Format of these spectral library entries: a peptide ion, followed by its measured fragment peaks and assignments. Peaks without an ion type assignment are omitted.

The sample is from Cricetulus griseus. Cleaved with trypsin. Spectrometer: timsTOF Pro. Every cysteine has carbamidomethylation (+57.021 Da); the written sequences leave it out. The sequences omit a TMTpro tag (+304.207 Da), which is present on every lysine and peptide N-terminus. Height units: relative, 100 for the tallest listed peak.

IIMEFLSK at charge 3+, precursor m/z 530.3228
1) [120.082, 100] "F immonium"
2) [390.303, 16] "a1"
3) [418.298, 45] "b1"
4) [451.322, 9] "y1"
5) [520.341, 2] "y2-18"
6) [538.351, 25] "y2"
7) [634.426, 4] "a3"
8) [651.433, 5] "y3"
9) [662.421, 31] "b3"
10) [781.481, 5] "y4-17"
11) [791.463, 28] "b4"
Confidence: 99%

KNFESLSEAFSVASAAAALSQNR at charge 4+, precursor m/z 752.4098
1) [120.082, 81] "F immonium"
2) [158.094, 8] "y1-17"
3) [309.172, 10] "y5(2+)"
4) [369.260, 9] "b1(2+)"
5) [564.340, 13] "b4(2+)"
6) [617.335, 13] "y5"
7) [688.369, 15] "y6"
8) [759.408, 20] "y7"
9) [830.450, 23] "y8"
10) [915.991, 32] "b11-18(2+)"
11) [924.999, 11] "b11(2+)"
12) [988.524, 18] "y10"
13) [1196.684, 20] "b5-18"
14) [1214.703, 21] "b5"
15) [1327.776, 30] "b6"
16) [1386.812, 12] "a7"
17) [1396.798, 14] "b7-18"
18) [1414.806, 38] "b7"
19) [1525.844, 11] "b8-18"
20) [1543.854, 75] "b8"
21) [1614.894, 100] "b9"
22) [1761.953, 18] "b10"
Confidence: 99%